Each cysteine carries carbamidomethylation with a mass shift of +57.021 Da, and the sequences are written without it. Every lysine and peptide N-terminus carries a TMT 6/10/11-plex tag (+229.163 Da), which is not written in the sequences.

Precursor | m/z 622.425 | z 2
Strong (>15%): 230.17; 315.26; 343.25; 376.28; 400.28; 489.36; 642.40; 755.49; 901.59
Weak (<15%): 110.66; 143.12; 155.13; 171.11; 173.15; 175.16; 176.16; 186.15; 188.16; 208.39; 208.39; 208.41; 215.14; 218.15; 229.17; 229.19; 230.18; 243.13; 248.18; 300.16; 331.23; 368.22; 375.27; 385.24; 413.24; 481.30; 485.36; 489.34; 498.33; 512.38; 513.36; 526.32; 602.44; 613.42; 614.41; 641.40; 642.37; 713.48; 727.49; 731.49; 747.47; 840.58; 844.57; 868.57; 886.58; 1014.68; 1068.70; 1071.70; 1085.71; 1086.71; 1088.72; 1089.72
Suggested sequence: IGIEIIK 99%
Modifications: only the fixed ones
Chemical formula: C53[13C]8H108N10[15N]2O14
Monoisotopic mass: 1242.8317 Da
Share of listed intensity explained: 78%
Bond coverage: 6 of 6
Protein: 60 kDa heat shock protein, mitochondrial (HSPD1, P10809)
Species: Homo sapiens
Residues whose order the peaks leave open: none
Peaks accounted for:
y1 376.28
y2 489.36
y3 602.44
y4 731.49
y5 844.57
y6 901.59
b1 343.25
b2 400.28
b3 513.36
b4 642.40
b5 755.49
b6 868.57
y4-H2O 713.48
a1 315.26
a3 485.36
a4 614.41
a5 727.49
a6 840.58
p-H2O^2 613.42
internal GI-CO 143.12
internal GI 171.11
internal IE-CO 215.14
internal IE 243.13
internal GIE 300.16
internal GIEI 413.24
intact tag 230.17

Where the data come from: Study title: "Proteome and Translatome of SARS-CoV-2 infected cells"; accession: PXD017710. Sample source (organism): Homo sapiens. The sample: run type: fraction series; material: cells; fraction: 6. The protein sample was treated with trypsin for digestion. Which instrument and fragmentation? Q Exactive HF and HCD.